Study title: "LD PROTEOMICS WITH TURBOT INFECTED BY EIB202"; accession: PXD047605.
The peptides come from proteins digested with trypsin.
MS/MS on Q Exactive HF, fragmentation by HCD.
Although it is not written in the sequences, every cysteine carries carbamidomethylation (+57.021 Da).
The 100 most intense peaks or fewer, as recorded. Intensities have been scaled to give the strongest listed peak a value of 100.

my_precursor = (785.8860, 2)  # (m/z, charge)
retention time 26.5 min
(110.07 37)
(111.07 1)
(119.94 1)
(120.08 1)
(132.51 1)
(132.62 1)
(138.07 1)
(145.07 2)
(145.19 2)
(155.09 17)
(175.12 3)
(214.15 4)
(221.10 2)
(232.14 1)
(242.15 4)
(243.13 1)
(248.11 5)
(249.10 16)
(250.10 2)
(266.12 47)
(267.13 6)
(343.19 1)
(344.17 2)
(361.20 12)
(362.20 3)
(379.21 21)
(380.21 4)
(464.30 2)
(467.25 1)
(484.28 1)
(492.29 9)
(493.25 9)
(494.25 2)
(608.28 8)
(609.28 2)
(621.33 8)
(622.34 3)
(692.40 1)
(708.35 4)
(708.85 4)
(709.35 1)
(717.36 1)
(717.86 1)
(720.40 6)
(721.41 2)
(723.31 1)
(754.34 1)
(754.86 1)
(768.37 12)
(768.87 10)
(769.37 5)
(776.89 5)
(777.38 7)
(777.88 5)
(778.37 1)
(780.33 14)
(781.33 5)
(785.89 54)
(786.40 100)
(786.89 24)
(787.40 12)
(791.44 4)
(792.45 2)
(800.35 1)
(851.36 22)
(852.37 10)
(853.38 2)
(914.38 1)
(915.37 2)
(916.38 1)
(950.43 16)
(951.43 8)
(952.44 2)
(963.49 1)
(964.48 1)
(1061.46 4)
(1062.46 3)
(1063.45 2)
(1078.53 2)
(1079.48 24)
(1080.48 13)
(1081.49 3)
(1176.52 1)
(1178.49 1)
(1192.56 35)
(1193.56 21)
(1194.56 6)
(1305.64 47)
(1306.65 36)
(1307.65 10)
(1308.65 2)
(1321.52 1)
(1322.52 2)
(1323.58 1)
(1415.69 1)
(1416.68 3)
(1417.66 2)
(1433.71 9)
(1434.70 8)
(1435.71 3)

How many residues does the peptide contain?
It contains 14 residues.

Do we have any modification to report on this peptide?
No, there is none to report.

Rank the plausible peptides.
HQIIEVAGDDNFGR (very strong, 99%)

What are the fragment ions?
785.89 is prec 2+, 266.12 is b2, 1305.64 is y12, 110.07 is H immonium, 1306.65 is y12 isotope, 1192.56 is b11, 1079.48 is y10, 851.36 is y8, 1193.56 is b11 isotope, 379.21 is b3, 950.43 is y9, 249.10 is b2-NH3, 780.33 is y7, 1080.48 is y10 isotope, 361.20 is b3-H2O, 1307.65 is y12 2nd isotope, 852.37 is y8 isotope, 1433.71 is y13, 492.29 is b4, 1434.70 is y13 isotope, 621.33 is b5, 951.43 is y9 isotope, 608.28 is y5, 1194.56 is b11 2nd isotope, 720.40 is b6, 267.13 is b2 isotope, 781.33 is y7 isotope, 248.11 is b2-H2O, 214.15 is int QI-CO, 791.44 is b7, 380.21 is b3 isotope, 242.15 is int QI, 708.85 is y13-H2O 2+ isotope, 1061.46 is y10-H2O, 708.35 is y13-H2O 2+, 175.12 is y1, 622.34 is b5 isotope, 1416.68 is y13-NH3, 1435.71 is y13 2nd isotope, 1062.46 is y10-H2O isotope, 1081.49 is y10 2nd isotope, 362.20 is b3-H2O isotope, 721.41 is b6 isotope, 609.28 is y5 isotope, 250.10 is b2-NH3 isotope, 792.45 is b7 isotope, 952.44 is y9 2nd isotope, 464.30 is a4, 853.38 is y8 2nd isotope, 1308.65 is y12 3rd isotope, 484.28 is int QIIE, 120.08 is F immonium, 723.31 is y6, 111.07 is H immonium isotope, 963.49 is b9, 232.14 is y2, 717.86 is y13 2+ isotope, 243.13 is int IE, 1415.69 is y13-H2O, 717.36 is y13 2+, 709.35 is y13-H2O 2+ 2nd isotope, 964.48 is b9 isotope

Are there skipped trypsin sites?
Missed sites: 0.

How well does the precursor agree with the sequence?
The m/z should be 785.8841 in theory, so the error is +2.5 ppm.

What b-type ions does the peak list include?
b2, b3, b4, b5, b6, b7, b9 and b11.

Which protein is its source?
Putative rho GTPase-activating protein 1 (arhgap1, A0A2U9AW01), residues 68 to 81; number of other genes with the same peptide: 1.